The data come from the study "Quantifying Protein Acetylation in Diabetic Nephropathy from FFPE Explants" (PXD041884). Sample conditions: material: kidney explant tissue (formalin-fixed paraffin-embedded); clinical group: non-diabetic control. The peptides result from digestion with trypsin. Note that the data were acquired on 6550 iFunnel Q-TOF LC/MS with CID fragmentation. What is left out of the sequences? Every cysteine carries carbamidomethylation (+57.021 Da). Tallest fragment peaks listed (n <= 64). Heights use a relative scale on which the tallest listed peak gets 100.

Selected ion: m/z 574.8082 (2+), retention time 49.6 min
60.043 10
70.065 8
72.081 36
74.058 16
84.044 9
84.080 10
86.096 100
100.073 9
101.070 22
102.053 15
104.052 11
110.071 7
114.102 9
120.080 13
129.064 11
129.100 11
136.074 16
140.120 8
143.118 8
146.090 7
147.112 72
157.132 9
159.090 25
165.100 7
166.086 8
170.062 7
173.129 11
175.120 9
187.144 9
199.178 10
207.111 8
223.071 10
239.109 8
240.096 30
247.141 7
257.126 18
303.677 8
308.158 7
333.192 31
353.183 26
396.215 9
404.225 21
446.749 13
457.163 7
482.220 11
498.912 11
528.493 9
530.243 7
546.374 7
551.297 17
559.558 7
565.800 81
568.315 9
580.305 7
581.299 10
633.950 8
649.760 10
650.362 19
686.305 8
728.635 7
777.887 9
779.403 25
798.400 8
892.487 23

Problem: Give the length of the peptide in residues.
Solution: 9 residues.

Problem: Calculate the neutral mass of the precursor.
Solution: 1147.602 Da; that is (m/z − 1.00728) times 2.

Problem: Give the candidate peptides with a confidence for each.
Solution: {"QQLEVFAWK": 0.99}

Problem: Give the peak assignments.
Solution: 147.11 is y1 | 333.19 is y2 | 404.23 is y3 | 551.30 is y4 | 650.36 is y5 | 779.40 is y6 | 892.49 is y7 | 446.75 is y7++ | 257.13 is b2 | 240.10 is b2-NH3 | 353.18 is b3-NH3 | 482.22 is b4-NH3 | 580.31 is b5-H2O | 581.30 is b5-NH3 | 798.40 is b7-H2O | 101.07 is a1 | 565.80 is prec-H2O++ | 247.14 is VF internal | 72.08 is imm. V | 84.04 is imm. E-H2O | 84.08 is imm. K-NH3 | 86.10 is imm. L/I | 102.05 is imm. E | 120.08 is imm. F | 159.09 is imm. W